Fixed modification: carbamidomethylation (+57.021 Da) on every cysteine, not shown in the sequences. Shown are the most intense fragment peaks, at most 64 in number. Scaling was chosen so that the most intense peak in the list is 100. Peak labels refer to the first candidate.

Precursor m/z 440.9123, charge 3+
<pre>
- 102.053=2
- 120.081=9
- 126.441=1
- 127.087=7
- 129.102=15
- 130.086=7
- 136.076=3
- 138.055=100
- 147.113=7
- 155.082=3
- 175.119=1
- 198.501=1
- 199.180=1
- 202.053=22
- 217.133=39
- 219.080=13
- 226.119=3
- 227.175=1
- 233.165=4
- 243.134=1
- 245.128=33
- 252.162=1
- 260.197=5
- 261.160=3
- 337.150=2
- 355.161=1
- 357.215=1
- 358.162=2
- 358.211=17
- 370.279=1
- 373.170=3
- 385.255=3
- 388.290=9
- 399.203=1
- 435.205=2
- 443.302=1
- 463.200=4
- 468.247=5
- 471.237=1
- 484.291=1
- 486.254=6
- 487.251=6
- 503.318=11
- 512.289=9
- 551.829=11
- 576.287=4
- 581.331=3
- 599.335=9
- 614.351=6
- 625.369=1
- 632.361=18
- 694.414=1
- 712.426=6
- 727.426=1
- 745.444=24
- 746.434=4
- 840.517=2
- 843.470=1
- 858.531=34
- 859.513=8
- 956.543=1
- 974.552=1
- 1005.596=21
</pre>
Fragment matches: 120.081 imm. F, 129.102 y1-18, 130.086 y1-17, 147.113 y1, 155.082 b2-64, 219.080 b2, 252.162 y4^2+, 260.197 y2, 355.161 internal EDK-18, 357.215 internal DKL, 358.162 internal LED, 358.211 internal PFL, 370.279 y3-18, 373.170 internal EDK, 388.290 y3, 399.203 b4-64, 435.205 a4, 463.200 b4, 486.254 internal LEDK, 503.318 y4, 512.289 b5-64, 551.829 y9^2+, 576.287 b5, 614.351 y5-18, 625.369 b6-64, 632.361 y5, 745.444 y6, 840.517 y7-18, 858.531 y7, 1005.596 y8
Proposed peptide: AM[Oxidation]PFLLEDKLK [99%]
Mass error: -0.6 ppm; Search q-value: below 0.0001; Protein: D-lactate dehydratase (SMACR_04729, A0A8S8ZJI7); Organism: Sordaria macrospora; Precursor neutral mass: 1319.715 Da

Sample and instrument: Sampled organism(s): Sordaria macrospora. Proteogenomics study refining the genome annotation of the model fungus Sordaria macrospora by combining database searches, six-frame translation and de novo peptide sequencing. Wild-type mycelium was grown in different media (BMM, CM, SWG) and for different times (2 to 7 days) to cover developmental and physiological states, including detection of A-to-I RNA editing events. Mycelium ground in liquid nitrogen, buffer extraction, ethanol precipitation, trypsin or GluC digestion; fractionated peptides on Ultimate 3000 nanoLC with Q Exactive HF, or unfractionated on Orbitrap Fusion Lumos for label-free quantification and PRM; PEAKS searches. Experimental condition: strain: R19027 (wild type); genotype: wild type; genome: PRJNA391581; material: mycelium; time: 7 days; medium: BMM liquid medium; method: trypsin digestion, pH 8. Protease: trypsin.